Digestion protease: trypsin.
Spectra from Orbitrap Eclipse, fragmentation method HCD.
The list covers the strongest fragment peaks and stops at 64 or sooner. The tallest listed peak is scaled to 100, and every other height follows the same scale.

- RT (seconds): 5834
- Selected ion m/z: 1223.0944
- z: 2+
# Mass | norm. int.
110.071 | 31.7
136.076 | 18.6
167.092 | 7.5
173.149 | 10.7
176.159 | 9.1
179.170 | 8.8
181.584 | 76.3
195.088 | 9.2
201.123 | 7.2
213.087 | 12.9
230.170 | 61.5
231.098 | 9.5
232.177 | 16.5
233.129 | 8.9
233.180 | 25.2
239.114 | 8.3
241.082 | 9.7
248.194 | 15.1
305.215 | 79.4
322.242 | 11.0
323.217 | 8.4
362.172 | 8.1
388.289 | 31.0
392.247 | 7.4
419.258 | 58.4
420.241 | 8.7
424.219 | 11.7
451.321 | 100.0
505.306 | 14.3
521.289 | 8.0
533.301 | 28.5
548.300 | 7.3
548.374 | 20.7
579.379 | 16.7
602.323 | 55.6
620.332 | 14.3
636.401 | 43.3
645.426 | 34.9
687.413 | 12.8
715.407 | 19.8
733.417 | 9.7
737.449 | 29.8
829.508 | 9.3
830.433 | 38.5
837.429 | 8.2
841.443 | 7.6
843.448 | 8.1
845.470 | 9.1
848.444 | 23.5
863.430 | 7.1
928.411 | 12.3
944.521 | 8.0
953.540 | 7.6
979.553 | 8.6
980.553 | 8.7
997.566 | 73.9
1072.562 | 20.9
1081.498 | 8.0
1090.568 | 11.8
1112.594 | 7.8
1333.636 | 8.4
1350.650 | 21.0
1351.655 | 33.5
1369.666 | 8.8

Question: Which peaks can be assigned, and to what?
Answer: 451.32 y1; 579.38 y2; 636.40 y3; 737.45 y4; 997.57 y6; 1112.59 y7; 419.26 b1; 533.30 b2; 928.41 b5; 979.55 y6-H2O; 602.32 b3-H3PO4; 715.41 b4-H3PO4; 830.43 b5-H3PO4; 1072.56 b7-H3PO4; 1350.65 b9-H3PO4; 505.31 a2; 213.09 int(DP); 362.17 int(PYT); 136.08 immonium Y; 305.22 whole tag; 980.55 y6-H2O 13C; 1351.66 b9-H3PO4 13C

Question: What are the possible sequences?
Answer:
* [TMTpro]-NNS[Phospho]IDLEYDPYTGQK[TMTpro] (confident)

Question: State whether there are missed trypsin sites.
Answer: Zero missed sites.

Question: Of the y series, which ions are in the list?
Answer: y1, y2, y3, y4, y6 and y7.

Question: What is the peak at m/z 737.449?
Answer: What appears at m/z 737.449 is y4, namely the last 4 residues (TGQK), charge 1+.

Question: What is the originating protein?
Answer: Uncharacterized protein (PF3D7_1036900, A0A143ZYL5), residues 518 to 532.